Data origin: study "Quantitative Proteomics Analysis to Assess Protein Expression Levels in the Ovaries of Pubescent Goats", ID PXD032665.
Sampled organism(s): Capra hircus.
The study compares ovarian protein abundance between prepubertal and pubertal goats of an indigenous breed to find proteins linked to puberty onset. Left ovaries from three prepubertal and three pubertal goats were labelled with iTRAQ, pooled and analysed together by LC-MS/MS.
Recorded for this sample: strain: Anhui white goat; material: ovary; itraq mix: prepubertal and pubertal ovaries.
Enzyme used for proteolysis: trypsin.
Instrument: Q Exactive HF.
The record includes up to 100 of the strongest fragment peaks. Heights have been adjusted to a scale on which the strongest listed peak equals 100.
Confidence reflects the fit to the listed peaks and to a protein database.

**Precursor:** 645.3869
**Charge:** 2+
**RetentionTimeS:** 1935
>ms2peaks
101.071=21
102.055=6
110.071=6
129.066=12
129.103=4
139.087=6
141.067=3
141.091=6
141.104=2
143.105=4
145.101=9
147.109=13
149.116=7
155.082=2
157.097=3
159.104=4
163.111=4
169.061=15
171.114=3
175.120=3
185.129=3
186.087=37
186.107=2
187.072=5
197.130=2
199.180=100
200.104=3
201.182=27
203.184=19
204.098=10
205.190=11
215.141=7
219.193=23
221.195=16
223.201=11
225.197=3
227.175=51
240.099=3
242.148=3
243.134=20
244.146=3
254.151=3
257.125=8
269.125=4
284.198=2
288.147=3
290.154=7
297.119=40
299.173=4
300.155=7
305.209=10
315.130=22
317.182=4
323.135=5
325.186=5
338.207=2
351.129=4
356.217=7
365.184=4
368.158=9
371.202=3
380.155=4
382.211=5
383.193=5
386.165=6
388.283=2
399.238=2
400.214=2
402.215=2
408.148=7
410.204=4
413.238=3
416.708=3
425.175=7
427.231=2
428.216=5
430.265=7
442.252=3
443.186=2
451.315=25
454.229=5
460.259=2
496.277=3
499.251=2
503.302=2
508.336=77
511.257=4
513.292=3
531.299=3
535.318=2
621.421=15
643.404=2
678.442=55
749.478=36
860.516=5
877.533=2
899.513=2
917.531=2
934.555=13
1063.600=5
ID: LLEGQAGLGK[+304.2054] 0.99
Elemental formula: C50[13C]7H100N15[15N]O17
Peak assignments: {"451.315": "y1", "508.336": "y2", "621.421": "y3", "678.442": "y4", "749.478": "y5", "877.533": "y6", "934.555": "y7", "1063.600": "y8", "227.175": "b2", "356.217": "b3", "413.238": "b4", "860.516": "y6-17", "917.531": "y7-17", "338.207": "b3-18", "199.180": "a2", "129.066": "AG internal", "169.061": "EG-18 internal", "171.114": "GL internal", "186.087": "GQ internal", "187.072": "EG internal", "200.104": "QA internal", "242.148": "AGL internal", "243.134": "LE internal", "257.125": "GQA internal", "297.119": "EGQ-18 internal", "300.155": "LEG internal", "315.130": "EGQ internal", "386.165": "EGQA internal", "101.071": "Imm-Q", "102.055": "Imm-E", "305.209": "cleaved tag"}